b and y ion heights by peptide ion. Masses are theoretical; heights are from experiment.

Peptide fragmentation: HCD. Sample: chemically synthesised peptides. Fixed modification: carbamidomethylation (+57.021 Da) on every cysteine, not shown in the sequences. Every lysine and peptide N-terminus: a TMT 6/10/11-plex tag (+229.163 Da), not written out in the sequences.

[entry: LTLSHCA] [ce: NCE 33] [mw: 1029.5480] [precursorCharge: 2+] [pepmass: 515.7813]
| M/Z | relative abundance | assignment |
| --- | --- | --- |
| 250.086 | 0.670 | y2 |
| 343.254 | 0.090 | b1 |
| 387.145 | 0.150 | y3 |
| 391.242 | 0.430 | b5++ |
| 444.302 | 0.140 | b2 |
| 471.257 | 0.310 | b6++ |
| 474.177 | 0.050 | y4 |
| 557.386 | 0.280 | b3 |
| 644.418 | 1.000 | b4 |
| 688.308 | 0.020 | y6 |
| 781.477 | 0.260 | b5 |

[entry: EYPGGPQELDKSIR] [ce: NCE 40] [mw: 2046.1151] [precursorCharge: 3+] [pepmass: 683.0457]
| M/Z | relative abundance | assignment |
| --- | --- | --- |
| 175.119 | 0.500 | y1 |
| 288.203 | 0.060 | y2 |
| 359.213 | 1.000 | b1 |
| 366.750 | 0.570 | y4++ |
| 375.235 | 0.090 | y3 |
| 424.264 | 0.030 | y5++ |
| 480.806 | 0.130 | y6++ |
| 522.276 | 0.770 | b2 |
| 545.327 | 0.020 | y7++ |
| 609.356 | 0.020 | y8++ |
| 619.329 | 0.060 | b3 |
| 657.883 | 0.110 | y9++ |
| 676.350 | 0.250 | b4 |
| 686.393 | 0.110 | y10++ |
| 714.904 | 0.110 | y11++ |
| 732.493 | 0.270 | y4 |
| 733.372 | 0.680 | b5 |
| 763.430 | 0.570 | y12++ |
| 836.951 | 0.060 | b11++ |
| 844.962 | 0.140 | y13++ |
| 847.520 | 0.070 | y5 |
| 880.467 | 0.040 | b12++ |
| 937.009 | 0.060 | b13++ |
| 958.483 | 0.080 | b7 |
| 960.604 | 0.100 | y6 |
| 1087.526 | 0.080 | b8 |
| 1089.646 | 0.080 | y7 |
| 1217.705 | 0.050 | y8 |
| 1314.758 | 0.060 | y9 |
| 1315.637 | 0.090 | b10 |
| 1371.779 | 0.150 | y10 |
| 1428.801 | 0.080 | y11 |
| 1525.854 | 0.080 | y12 |
| 1688.917 | 0.010 | y13 |

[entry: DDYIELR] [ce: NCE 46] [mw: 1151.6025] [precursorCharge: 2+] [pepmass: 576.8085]
| M/Z | relative abundance | assignment |
| --- | --- | --- |
| 175.119 | 0.570 | y1 |
| 288.203 | 0.480 | y2 |
| 345.197 | 0.130 | b1 |
| 417.246 | 0.030 | y3 |
| 460.224 | 1.000 | b2 |
| 530.330 | 0.030 | y4 |
| 623.287 | 0.570 | b3 |
| 693.393 | 0.180 | y5 |
| 736.371 | 0.140 | b4 |
| 808.420 | 0.080 | y6 |
| 865.414 | 0.070 | b5 |

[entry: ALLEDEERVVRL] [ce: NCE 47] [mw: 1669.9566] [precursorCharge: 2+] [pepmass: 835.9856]
| M/Z | relative abundance | assignment |
| --- | --- | --- |
| 288.203 | 0.070 | y2 |
| 301.207 | 1.000 | b1 |
| 387.271 | 0.030 | y3 |
| 414.291 | 0.550 | b2 |
| 450.767 | 0.010 | y7++ |
| 486.340 | 0.060 | y4 |
| 527.375 | 0.240 | b3 |
| 593.319 | 0.040 | b8++ |
| 642.441 | 0.020 | y5 |
| 656.418 | 0.140 | b4 |
| 692.388 | 0.010 | b10++ |
| 771.445 | 0.290 | b5 |
| 900.488 | 0.090 | b6 |
| 1029.530 | 0.060 | b7 |
| 1144.596 | 0.010 | y9 |
| 1257.680 | 0.010 | y10 |